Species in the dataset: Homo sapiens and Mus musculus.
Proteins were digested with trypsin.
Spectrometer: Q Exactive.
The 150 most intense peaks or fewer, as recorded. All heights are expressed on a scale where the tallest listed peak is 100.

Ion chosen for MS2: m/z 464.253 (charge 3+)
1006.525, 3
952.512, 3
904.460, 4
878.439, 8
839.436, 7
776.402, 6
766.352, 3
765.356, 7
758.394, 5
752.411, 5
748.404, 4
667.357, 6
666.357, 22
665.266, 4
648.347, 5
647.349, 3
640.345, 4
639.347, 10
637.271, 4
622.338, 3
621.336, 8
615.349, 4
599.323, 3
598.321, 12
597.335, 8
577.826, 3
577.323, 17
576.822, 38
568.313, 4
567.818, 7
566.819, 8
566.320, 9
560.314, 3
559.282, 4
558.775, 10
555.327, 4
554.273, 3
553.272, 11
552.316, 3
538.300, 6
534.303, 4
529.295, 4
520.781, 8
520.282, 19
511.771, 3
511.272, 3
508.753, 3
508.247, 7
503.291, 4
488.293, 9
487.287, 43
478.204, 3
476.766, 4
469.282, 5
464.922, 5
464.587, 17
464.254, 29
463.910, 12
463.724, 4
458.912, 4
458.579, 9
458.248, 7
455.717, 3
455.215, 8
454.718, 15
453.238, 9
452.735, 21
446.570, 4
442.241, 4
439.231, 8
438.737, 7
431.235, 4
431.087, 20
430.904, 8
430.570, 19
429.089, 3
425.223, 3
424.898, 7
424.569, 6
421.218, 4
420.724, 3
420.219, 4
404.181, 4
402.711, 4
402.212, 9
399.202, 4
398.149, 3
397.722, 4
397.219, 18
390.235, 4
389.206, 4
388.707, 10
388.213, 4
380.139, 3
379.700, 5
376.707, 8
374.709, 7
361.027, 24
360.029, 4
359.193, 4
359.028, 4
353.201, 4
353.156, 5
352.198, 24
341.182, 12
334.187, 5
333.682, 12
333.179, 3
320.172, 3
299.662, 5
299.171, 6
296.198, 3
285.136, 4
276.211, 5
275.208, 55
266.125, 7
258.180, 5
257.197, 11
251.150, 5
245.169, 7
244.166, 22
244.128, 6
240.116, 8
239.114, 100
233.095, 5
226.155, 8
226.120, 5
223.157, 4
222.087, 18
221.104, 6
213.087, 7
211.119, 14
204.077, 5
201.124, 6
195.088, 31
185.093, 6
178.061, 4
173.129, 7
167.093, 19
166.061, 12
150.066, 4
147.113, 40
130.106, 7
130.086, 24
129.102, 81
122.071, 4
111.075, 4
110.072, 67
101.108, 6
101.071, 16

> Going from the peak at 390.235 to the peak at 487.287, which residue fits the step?
The interval measures 97.052 and matches proline (P), residue mass 97.053.

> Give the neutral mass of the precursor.
Result 1389.737 Da; calc: (m/z − 1.00728) × 3.

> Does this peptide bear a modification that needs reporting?
No modifications to list.

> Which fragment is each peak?
* 147.113 = y1+ +K
* 275.208 = y2+ +K
* 390.235 = y3+ +D
* 487.287 = y4+ +P
* 615.349 = y5+ +Q
* 752.411 = y6+ +H
* 376.707 = y6++
* 839.436 = y7+ +S
* 420.219 = y7++
* 952.512 = y8+ +L
* 476.766 = y8++
* 520.282 = y9++ +S
* 576.822 = y10++ +L
* 430.570 = y11+++ +H
* 239.114 = b2+ +TH
* 352.198 = b3+ +L
* 439.231 = b4+ +S
* 552.316 = b5+ +L
* 639.347 = b6+ +S
* 776.402 = b7+ +H
* 388.707 = b7++
* 904.460 = b8+ +Q
* 452.735 = b8++
* 558.775 = b10++ +PD
* 129.102 = y1-H2O+
* 130.086 = y1-NH3+
* 257.197 = y2-H2O+
* 258.180 = y2-NH3+
* 469.282 = y4-H2O+
* 597.335 = y5-H2O+
* 598.321 = y5-NH3+
* 299.171 = y5-H2O++
* 299.662 = y5-NH3++
* 511.272 = y9-H2O++
* 511.771 = y9-NH3++
* 221.104 = b2-H2O+
* 534.303 = b5-H2O+
* 621.336 = b6-H2O+
* 758.394 = b7-H2O+
* 379.700 = b7-H2O++
* 211.119 = a2+
* 458.248 = prec-H2O+++
* 458.579 = prec-NH3+++
* 464.254 = prec+++
* 173.129 = int(LS-CO)
* 185.093 = int(PD-CO)
* 201.124 = int(LS)
* 213.087 = int(PD)
* 223.157 = int(HL-CO)
* 226.120 = int(QP)
* 244.128 = int(DK)
* 251.150 = int(HL)
* 266.125 = int(HQ)
* 341.182 = int(PDK)
* 353.156 = int(SHQ)
* 478.204 = int(HQPD)
* 101.071 = imm(Q)
* 101.108 = imm(K)
* 110.072 = imm(H)
* 111.075 = imm(H) isotope
* 130.106 = y1-H2O+ isotope
* 240.116 = b2+ isotope
* 276.211 = y2+ isotope
* 353.201 = b3+ isotope
* 389.206 = b7++ isotope
* 420.724 = y7++ isotope
* 430.904 = y11+++ isotope
* 431.235 = y11+++ 2nd isotope
* 453.238 = b8++ isotope
* 458.912 = prec-NH3+++ isotope
* 464.587 = prec+++ isotope
* 464.922 = prec+++ 2nd isotope
* 488.293 = y4+ isotope
* 520.781 = y9++ isotope
* 577.323 = y10++ isotope
* 577.826 = y10++ 2nd isotope
* 599.323 = y5-NH3+ isotope
* 622.338 = b6-H2O+ isotope
* 640.345 = b6+ isotope

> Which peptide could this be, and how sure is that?
THLSLSHQPDKK, 99%